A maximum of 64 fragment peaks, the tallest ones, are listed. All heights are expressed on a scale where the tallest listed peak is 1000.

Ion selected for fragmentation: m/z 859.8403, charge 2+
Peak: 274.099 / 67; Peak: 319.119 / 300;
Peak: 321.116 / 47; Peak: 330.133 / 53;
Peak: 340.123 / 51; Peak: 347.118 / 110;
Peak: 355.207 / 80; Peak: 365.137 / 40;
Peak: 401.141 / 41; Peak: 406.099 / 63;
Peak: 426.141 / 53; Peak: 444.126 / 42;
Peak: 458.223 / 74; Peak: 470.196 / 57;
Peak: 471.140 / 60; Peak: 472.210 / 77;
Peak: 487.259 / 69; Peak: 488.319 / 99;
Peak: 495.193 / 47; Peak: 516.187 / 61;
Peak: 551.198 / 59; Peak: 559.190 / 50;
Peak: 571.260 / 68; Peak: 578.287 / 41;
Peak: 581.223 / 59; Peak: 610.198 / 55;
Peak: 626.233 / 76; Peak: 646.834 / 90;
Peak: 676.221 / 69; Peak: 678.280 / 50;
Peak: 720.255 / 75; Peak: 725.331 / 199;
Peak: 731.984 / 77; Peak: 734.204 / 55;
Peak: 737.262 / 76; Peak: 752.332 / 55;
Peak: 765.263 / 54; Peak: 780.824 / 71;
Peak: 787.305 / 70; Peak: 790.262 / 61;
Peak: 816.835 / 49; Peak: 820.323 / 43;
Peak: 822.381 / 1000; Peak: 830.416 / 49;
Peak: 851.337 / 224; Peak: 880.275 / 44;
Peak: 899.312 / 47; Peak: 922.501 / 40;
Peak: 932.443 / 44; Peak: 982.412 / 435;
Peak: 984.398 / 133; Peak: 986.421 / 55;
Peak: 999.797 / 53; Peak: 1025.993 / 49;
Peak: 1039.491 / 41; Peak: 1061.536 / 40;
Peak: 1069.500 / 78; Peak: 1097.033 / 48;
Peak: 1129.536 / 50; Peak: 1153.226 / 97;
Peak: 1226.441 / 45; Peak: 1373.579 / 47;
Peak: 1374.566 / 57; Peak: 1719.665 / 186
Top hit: C[Carbamidomethyl]WDFQC[Carbamidomethyl]PPGTYC[Carbamidomethyl]K [fairly confident, 90%]
Molecular formula: C75H103N19O22S3
Theoretical neutral mass: 1717.6687 Da
Precursor error: -1.6 ppm
Bond coverage: 5 of 12
Neutral mass: 1717.666 Da
Annotation:
ion	m/z
y7	822.381
y8	982.412
a2	319.119
prec-NH3^2+	851.337
y6	725.331
b2	347.118
y4	571.260
y11-NH3^2+	678.280
b6-NH3	880.275

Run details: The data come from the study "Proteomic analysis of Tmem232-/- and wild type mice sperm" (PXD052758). The sample originates from Mus musculus. Sample details: material: sperm from caudal epididymis; time: 8 weeks old; multiplexed genotypes: Tmem232 knockout and wild type. Protease: trypsin. Source instrument: timsTOF Pro. Where isotope peaks gave a fragment's charge, it was converted to its singly charged m/z.